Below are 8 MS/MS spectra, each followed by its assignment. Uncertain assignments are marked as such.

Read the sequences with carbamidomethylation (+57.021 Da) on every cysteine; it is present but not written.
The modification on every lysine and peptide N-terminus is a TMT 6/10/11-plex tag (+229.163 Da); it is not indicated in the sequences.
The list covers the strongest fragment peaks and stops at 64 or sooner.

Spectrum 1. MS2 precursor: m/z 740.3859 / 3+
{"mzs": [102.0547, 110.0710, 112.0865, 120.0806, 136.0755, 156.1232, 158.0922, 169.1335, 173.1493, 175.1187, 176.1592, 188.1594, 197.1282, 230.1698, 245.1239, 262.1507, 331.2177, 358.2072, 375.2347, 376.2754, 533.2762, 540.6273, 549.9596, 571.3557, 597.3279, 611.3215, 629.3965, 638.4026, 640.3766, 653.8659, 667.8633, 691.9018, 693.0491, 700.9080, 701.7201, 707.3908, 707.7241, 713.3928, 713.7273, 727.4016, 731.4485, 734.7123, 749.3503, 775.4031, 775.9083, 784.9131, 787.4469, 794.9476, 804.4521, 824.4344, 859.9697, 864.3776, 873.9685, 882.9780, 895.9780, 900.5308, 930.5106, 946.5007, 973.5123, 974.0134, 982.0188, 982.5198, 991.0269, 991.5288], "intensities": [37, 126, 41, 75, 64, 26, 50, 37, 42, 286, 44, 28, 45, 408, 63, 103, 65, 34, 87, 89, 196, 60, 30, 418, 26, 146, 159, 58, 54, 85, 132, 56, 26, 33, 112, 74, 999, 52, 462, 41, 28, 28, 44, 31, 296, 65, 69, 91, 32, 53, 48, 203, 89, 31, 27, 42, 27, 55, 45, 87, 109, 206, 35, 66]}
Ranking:
1) TSDSEDKLFS(ph)PVISR: 99%
Modifications: phosphorylation on S10; Observed mass: 2218.136 Da
Annotation:
| m/z | ion |
|---|---|
| 102.05 | imm E |
| 112.09 | imm R-17 |
| 120.08 | imm F |
| 158.09 | y1-17 |
| 169.13 | internal-PV-28 |
| 175.12 | y1 |
| 197.13 | internal-PV |
| 230.17 | cleaved tag |
| 245.12 | y2-17 |
| 262.15 | y2 |
| 331.22 | b1 |
| 358.21 | y3-17 |
| 375.23 | y3 |
| 533.28 | b3 |
| 571.36 | y5 |
| 611.32 | b7^2 |
| 629.40 | y9-98^2 |
| 640.38 | y6-98 |
| 667.86 | b8^2 |
| 707.72 | precursor-98^3 |
| 734.71 | precursor-17^3 |
| 749.35 | b5 |
| 775.91 | b10-98^2 |
| 787.45 | y7-98 |
| 794.95 | y12-98^2 |
| 824.43 | b11-98^2 |
| 864.38 | b6 |
| 873.97 | b12-98^2 |
| 895.98 | y14-98^2 |
| 900.53 | y8-98 |
| 930.51 | b13-98^2 |

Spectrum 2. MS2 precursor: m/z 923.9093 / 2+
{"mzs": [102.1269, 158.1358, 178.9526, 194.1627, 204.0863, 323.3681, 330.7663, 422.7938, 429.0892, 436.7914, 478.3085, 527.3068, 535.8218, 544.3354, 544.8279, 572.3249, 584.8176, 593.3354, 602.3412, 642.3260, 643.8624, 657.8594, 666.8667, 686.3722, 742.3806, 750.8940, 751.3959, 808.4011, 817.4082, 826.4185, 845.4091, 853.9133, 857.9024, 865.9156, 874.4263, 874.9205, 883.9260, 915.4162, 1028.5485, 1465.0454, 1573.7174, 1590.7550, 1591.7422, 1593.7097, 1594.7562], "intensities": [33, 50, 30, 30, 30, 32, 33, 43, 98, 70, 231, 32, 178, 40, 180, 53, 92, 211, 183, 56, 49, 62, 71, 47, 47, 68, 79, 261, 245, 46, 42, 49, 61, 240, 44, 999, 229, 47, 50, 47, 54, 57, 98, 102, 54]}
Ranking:
1) SCGVPSGS(ph)GMNLESR: 30%
2) SCGVPSGSGMNLES(ph)R: 30%
Localization is not certain.
Observed mass: 1845.804 Da
Annotation, assuming the first:
| m/z | ion |
|---|---|
| 817.41 | b6 |
| 874.43 | b7 |
| 874.92 | precursor-98^2 |

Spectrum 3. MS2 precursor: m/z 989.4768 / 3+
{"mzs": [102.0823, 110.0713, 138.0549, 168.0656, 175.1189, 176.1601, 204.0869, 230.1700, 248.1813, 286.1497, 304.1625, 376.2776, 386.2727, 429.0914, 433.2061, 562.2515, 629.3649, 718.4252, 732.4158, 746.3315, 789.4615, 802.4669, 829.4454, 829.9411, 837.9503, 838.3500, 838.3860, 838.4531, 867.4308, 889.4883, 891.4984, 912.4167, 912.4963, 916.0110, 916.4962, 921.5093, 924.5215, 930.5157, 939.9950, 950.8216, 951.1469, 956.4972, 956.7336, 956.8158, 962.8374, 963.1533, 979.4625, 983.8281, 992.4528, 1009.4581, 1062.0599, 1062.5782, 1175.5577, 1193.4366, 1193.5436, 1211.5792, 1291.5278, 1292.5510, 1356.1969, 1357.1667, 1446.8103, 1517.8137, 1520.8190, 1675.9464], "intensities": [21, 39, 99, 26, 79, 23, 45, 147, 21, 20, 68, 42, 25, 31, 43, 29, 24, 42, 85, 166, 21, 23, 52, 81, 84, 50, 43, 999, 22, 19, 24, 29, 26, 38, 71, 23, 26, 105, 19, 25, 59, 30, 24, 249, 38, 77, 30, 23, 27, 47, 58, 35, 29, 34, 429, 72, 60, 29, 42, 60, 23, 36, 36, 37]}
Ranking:
1) RNEAFVCKPDPSPPS(ph)PSEEER: 95%
Modifications: phosphorylation on S15; Observed mass: 2965.409 Da
Annotation:
| m/z | ion |
|---|---|
| 175.12 | y1 |
| 230.17 | cleaved tag |
| 286.15 | y2-18 |
| 304.16 | y2 |
| 386.27 | b1 |
| 433.21 | y3 |
| 562.25 | y4 |
| 629.36 | b3 |
| 732.42 | b8^2 |
| 746.33 | y6 |
| 829.45 | b5-18 |
| 829.94 | b10-17^2 |
| 838.45 | b10^2 |
| 912.42 | y8-98 |
| 956.82 | precursor-98^3 |
| 1009.46 | y9-98 |
| 1062.06 | b15-98^2 |
| 1193.54 | y11-98 |
| 1291.53 | y11 |
| 1446.81 | b8-17 |

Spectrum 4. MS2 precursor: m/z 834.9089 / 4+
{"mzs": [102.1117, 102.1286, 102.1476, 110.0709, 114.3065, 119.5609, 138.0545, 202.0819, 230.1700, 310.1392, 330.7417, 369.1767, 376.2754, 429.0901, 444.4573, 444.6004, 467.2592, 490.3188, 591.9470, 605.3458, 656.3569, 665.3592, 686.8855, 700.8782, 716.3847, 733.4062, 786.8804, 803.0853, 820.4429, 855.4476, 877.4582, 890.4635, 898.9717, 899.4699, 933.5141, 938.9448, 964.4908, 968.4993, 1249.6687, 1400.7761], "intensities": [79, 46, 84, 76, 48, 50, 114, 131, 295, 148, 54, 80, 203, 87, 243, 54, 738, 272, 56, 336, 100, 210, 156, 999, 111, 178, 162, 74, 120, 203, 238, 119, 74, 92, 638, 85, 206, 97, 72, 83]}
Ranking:
1) HTRPPDPPTTAPPDSSSSSNNSGSQDNK: 90%
Modifications: only the fixed ones; Observed mass: 3335.606 Da
Annotation:
| m/z | ion |
|---|---|
| 110.07 | imm H |
| 202.08 | internal-SN |
| 230.17 | cleaved tag |
| 310.14 | internal-PPD |
| 376.28 | y1 |
| 467.26 | b6^2 |
| 490.32 | y2 |
| 605.35 | y3 |
| 656.36 | b10-18^2 |
| 665.36 | b10^2 |
| 700.88 | b11^2 |
| 716.38 | y4-17 |
| 733.41 | y4 |
| 820.44 | y5 |
| 855.45 | b14^2 |
| 877.46 | y6 |
| 933.51 | b6 |
| 964.49 | y7 |

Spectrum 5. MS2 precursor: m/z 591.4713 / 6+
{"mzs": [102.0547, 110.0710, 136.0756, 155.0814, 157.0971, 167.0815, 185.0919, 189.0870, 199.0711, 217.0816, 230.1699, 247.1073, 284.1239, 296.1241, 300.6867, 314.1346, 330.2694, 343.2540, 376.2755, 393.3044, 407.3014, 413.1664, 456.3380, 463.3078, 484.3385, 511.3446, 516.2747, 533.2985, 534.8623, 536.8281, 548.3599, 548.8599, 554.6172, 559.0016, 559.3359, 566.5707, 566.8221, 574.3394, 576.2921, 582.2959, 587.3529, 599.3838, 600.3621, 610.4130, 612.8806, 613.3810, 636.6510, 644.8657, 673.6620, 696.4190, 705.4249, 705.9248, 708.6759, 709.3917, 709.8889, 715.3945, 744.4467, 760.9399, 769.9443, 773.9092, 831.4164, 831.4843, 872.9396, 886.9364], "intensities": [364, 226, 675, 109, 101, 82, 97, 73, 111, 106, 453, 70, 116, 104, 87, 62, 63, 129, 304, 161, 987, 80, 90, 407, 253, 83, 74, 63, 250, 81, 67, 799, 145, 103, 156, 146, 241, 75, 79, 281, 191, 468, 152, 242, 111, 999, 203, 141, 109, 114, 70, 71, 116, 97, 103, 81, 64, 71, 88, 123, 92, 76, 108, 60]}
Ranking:
1) LLKPGEEPSEY(ph)TDEEDTKDHSK: 50%
2) LLKPGEEPS(ph)EYTDEEDTKDHSK: 25%
3) LLKPGEEPSEYT(ph)DEEDTKDHSK: 20%
Localization is not certain.
Protein match: Membrane-associated progesterone receptor component 2 (Pgrmc2, Q5XIU9); Observed mass: 3542.784 Da
Annotation, assuming the first:
| m/z | ion |
|---|---|
| 102.05 | imm E |
| 110.07 | imm H |
| 136.08 | imm Y |
| 155.08 | internal-PG |
| 157.10 | internal-PS-28 |
| 167.08 | internal-PS-18 |
| 185.09 | internal-PS |
| 189.09 | internal-SE-28 |
| 199.07 | internal-SE-18 |
| 217.08 | internal-SE |
| 230.17 | cleaved tag |
| 284.12 | internal-PGE |
| 296.12 | internal-EPS-18 |
| 300.69 | y3^2 |
| 314.13 | internal-EPS |
| 343.25 | b1 |
| 376.28 | y1 |
| 407.30 | b3^2 |
| 413.17 | internal-PGEE |
| 456.34 | b2 |
| 463.31 | y2 |
| 484.34 | b5^2 |
| 516.27 | y9^3 |
| 536.83 | y5^2 |
| 548.86 | b6^2 |
| 554.62 | y10^3 |
| 574.34 | internal-DTK |
| 587.35 | y6^2 |
| 600.36 | y3 |
| 613.38 | b7^2 |
| 644.87 | y7^2 |
| 696.42 | b9-18^2 |
| 705.42 | b9^2 |
| 705.92 | b9^2 iso1 |
| 709.39 | y8^2 |
| 709.89 | y8^2 iso1 |
| 715.39 | y4 |
| 760.94 | b10-18^2 |
| 769.94 | b10^2 |
| 773.91 | y9^2 |
| 831.42 | y10^2 |
| 872.94 | y11-18^2 |

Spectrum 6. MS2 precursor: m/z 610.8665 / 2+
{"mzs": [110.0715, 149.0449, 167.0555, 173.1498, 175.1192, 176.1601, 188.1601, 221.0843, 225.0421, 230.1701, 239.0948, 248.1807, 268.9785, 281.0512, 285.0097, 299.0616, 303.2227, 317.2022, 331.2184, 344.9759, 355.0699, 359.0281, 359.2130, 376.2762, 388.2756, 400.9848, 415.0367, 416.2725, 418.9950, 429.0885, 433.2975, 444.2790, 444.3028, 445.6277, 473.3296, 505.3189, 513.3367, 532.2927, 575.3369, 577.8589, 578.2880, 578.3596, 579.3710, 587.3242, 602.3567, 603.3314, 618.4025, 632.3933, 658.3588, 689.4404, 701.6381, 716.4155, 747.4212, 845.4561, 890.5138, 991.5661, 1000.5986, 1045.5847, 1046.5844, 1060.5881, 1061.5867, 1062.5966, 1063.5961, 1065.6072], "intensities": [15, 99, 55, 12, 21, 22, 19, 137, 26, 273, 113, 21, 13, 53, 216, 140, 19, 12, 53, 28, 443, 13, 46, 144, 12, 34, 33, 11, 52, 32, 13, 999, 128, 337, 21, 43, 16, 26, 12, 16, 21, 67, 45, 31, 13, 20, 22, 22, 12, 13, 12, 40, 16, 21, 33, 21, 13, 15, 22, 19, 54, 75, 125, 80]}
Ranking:
1) TSNALEK: 90%
Modifications: only the fixed ones; Protein match: Small ArfGAP2 (Smap2, A0A8J8XM71); Observed mass: 1219.718 Da
Annotation:
| m/z | ion |
|---|---|
| 230.17 | cleaved tag |
| 303.22 | a1 |
| 331.22 | b1 |
| 376.28 | y1 |
| 505.32 | y2 |
| 532.29 | b3 |
| 575.34 | a4 |
| 602.36 | precursor-17^2 |
| 603.33 | b4 |
| 618.40 | y3 |
| 689.44 | y4 |
| 716.42 | b5 |
| 845.46 | b6 |
| 890.51 | y6 |

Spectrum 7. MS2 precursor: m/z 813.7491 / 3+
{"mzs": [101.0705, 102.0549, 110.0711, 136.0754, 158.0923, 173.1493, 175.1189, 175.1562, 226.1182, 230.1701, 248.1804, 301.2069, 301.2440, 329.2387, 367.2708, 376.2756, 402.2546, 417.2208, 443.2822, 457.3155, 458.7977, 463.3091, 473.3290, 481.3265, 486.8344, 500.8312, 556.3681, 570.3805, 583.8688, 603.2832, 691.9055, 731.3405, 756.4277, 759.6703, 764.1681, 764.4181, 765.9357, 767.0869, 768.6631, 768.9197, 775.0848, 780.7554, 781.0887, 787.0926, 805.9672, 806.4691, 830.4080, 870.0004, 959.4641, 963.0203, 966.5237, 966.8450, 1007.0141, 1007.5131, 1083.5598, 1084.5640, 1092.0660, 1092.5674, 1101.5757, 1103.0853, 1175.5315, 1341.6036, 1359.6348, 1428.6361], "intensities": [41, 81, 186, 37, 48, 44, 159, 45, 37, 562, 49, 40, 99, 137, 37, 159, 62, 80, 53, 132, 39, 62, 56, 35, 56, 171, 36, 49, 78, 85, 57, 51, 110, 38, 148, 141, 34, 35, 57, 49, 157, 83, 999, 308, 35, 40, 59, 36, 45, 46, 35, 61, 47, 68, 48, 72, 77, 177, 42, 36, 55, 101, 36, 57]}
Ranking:
1) VNLKSPS(ph)SEEVQGENAGR: 85%
2) VNLKS(ph)PSSEEVQGENAGR: 10%
Localization is not certain.
Modifications: phosphorylation on S7; Protein match: 1-phosphatidylinositol 4,5-bisphosphate phosphodiesterase beta-1 (Plcb1, P10687); Observed mass: 2438.225 Da
Annotation, assuming the first:
| m/z | ion |
|---|---|
| 101.07 | imm Q |
| 102.05 | imm E |
| 158.09 | y1-17 |
| 175.12 | y1 |
| 230.17 | cleaved tag |
| 301.24 | a1 |
| 329.24 | b1 |
| 417.22 | y4 |
| 443.28 | b2 |
| 457.32 | b4^2 |
| 500.83 | b5^2 |
| 556.37 | b3 |
| 583.87 | b7-98^2 |
| 603.28 | y6 |
| 691.91 | b9-98^2 |
| 731.34 | y7 |
| 756.43 | b10-98^2 |
| 781.09 | precursor-98^3 |
| 805.97 | b11-98^2 |
| 806.47 | b11-98^2 iso1 |
| 830.41 | y8 |
| 870.00 | b12-98^2 |
| 959.46 | y9 |
| 963.02 | b14-98^2 |
| 1007.01 | y17-98^2 |
| 1007.51 | y17-98^2 iso1 |
| 1175.53 | y11 |
| 1341.60 | y13-98 |
| 1428.64 | y14-98 |

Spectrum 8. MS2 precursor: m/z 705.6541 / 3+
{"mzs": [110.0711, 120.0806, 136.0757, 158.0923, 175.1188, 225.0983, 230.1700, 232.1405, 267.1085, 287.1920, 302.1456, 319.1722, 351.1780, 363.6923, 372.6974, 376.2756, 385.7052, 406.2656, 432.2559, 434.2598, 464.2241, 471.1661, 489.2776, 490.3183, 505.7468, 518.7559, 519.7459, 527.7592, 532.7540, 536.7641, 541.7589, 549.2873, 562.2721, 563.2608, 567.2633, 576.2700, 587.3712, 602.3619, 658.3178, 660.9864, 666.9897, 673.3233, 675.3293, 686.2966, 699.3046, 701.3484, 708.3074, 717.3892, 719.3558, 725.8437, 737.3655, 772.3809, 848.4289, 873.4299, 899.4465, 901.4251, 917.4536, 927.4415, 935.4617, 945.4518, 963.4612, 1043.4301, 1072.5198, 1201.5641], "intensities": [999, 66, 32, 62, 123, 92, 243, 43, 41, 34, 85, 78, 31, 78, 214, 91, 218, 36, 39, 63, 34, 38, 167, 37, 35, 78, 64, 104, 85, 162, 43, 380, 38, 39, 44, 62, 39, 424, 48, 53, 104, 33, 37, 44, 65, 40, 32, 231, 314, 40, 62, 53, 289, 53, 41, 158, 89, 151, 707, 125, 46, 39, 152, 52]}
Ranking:
1) GFDTS(ph)PEHSMDLGISGR: 85%
2) GFDT(ph)SPEHSMDLGISGR: 10%
Localization is not certain.
Modifications: phosphorylation on S5; Protein match: E1A-binding protein p400 (Ep400, A0A0G2JU09); Observed mass: 2113.940 Da
Annotation, assuming the first:
| m/z | ion |
|---|---|
| 110.07 | imm H |
| 120.08 | imm F |
| 158.09 | y1-17 |
| 175.12 | y1 |
| 225.10 | internal-HS |
| 230.17 | cleaved tag |
| 232.14 | y2 |
| 267.11 | internal-EH |
| 287.19 | b1 |
| 302.15 | y3-17 |
| 319.17 | y3 |
| 406.27 | a2 |
| 432.26 | y4 |
| 434.26 | b2 |
| 471.17 | internal-HSMD |
| 489.28 | y5 |
| 527.76 | y10-18^2 |
| 536.76 | y10^2 |
| 541.76 | b8-98^2 |
| 549.29 | b3 |
| 602.36 | y6 |
| 708.31 | b11-98^2 |
| 717.39 | y7 |
| 719.36 | b5-98 |
| 848.43 | y8 |
| 917.45 | y9-18 |
| 935.46 | y9 |
| 945.45 | b7-98 |
| 1043.43 | b7 |
| 1072.52 | y10 |
| 1201.56 | y11 |

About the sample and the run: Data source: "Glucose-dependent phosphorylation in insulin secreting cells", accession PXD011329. Sample origin: Rattus norvegicus. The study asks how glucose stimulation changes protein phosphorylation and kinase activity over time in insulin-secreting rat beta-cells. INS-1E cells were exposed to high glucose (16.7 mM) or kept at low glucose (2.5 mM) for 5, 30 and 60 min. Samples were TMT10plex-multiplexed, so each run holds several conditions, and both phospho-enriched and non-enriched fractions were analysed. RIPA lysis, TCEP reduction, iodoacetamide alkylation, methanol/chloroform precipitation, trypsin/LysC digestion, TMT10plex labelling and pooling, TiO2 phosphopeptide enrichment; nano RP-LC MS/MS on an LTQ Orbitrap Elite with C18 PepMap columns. The protease here was trypsin. Mass spectrometer used: LTQ Orbitrap Elite.